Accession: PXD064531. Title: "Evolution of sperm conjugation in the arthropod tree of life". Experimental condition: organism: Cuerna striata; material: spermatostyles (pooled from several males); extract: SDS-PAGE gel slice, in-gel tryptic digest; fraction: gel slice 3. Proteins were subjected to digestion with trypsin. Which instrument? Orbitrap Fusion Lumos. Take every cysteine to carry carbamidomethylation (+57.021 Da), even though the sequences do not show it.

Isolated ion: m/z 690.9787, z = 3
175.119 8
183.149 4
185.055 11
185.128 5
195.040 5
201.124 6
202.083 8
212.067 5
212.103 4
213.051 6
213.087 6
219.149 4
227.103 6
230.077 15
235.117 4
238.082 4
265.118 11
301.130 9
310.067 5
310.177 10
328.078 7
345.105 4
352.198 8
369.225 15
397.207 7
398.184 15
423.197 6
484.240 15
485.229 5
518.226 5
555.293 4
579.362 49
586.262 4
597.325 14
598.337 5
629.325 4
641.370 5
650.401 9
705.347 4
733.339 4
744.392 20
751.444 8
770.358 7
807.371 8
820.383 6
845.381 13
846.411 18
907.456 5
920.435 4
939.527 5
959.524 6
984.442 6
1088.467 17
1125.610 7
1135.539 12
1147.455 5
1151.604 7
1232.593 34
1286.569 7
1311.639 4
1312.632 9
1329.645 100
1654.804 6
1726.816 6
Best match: DNDPYHPPGGNYFLSSYK (99%)
Mods: none; Error: +1.1 ppm; Backbone bonds with an ion: 11 of 17; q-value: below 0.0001; From protein: Uncharacterized protein (g.16785, A0A1B6F9D1); Position in protein: 51-68; Observed mass: 2069.914 Da; Order not shown by the fragments: D1-N2, P4-H6, G9-N11, Y17-K18
Fragment assignments: int(LS) at 201.12, a(2) at 202.08, b(2)-H2O at 212.07, int(PGG) at 212.10, b(2)-NH3 at 213.05, int(DP) at 213.09, b(2) at 230.08, int(HP) at 235.12, int(YH) at 301.13, y(2) at 310.18, b(3)-NH3 at 328.08, b(3) at 345.11, y(3) at 397.21, int(PYH) at 398.18, int(PPGGN) at 423.20, y(4) at 484.24, int(PPGGNY) at 586.26, y(5) at 597.33, y(6) at 744.39, y(7) at 907.46, y(10) at 1135.54, y(11) at 1232.59, y(12)-H2O at 1311.64, y(12) at 1329.65, y(15) at 1726.82
Apparently also in the isolation window: LASPEYQMPDSTTAPLPPR, 3+, precursor 691.01. Ions: y(1) at 175.12, b(2) at 185.13, y(3) at 369.23, y(5) at 579.36, y(6) at 650.40, y(7) at 751.44, y(9) at 939.53, y(11) at 1151.60